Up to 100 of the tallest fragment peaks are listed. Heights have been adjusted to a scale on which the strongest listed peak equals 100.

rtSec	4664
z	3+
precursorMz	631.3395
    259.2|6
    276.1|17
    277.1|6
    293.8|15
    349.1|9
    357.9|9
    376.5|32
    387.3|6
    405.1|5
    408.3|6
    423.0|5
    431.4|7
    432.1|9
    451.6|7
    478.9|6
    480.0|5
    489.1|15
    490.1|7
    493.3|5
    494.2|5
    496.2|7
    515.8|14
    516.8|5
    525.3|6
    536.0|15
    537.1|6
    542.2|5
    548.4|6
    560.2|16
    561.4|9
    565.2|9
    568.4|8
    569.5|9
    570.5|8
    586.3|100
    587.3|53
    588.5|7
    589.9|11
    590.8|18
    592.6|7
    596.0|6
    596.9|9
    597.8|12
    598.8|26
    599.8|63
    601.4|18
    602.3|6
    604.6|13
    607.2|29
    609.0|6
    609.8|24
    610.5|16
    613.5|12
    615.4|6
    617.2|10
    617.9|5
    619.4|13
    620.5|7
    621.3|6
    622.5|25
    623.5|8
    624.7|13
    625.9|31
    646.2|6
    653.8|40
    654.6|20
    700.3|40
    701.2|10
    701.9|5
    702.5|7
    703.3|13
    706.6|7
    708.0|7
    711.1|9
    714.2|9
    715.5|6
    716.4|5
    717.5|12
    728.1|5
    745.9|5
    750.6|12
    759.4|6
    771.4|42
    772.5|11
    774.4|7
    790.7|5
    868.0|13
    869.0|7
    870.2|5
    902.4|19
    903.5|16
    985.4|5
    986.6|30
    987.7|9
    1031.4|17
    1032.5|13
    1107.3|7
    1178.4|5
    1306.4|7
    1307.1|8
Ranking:
  (tmt)-QDGAVAMEM(ox)QPLK(tmt) [near certain]
Modifications: a TMT 6/10/11-plex tag on the N-terminus, oxidation on M9 and a TMT 6/10/11-plex tag on K13; Chemical formula: C75[13C]8H140N18[15N]2O25S2; Theoretical neutral mass: 1890.9949 Da; Explained intensity: 33%; Cleavages seen: 9 of 12; Measured neutral mass: 1890.997 Da; Residues whose order the peaks leave open: Q1-A4
Fragment matches: 293.8: y3++; 357.9: y4++; 376.5: y1+; 489.1: y2+; 568.4: y3-H2O+; 586.3: y3+; 589.9: b9++; 596.9: y8++; 601.4: b4+; 602.3: b4+ isotope; 646.2: y9++; 653.8: b10++; 700.3: b5+; 701.2: b5+ isotope; 714.2: y4+; 771.4: b6+; 772.5: b6+ isotope; 902.4: b7+; 1031.4: b8+; 1032.5: b8+ isotope; 1178.4: b9+

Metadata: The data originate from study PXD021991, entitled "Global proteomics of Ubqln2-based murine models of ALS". Organisms in this study: Homo sapiens and Mus musculus. Conditions of this sample: material: hippocampus; tmt channels: Ubqln2 knockout and wild type littermates mixed; method: TMT10-plex SPS-MS3, Orbitrap Fusion; fraction: 4. Digest: trypsin. The fragments were produced by CID. Fragment masses are of low resolution, good to about 0.5 m/z.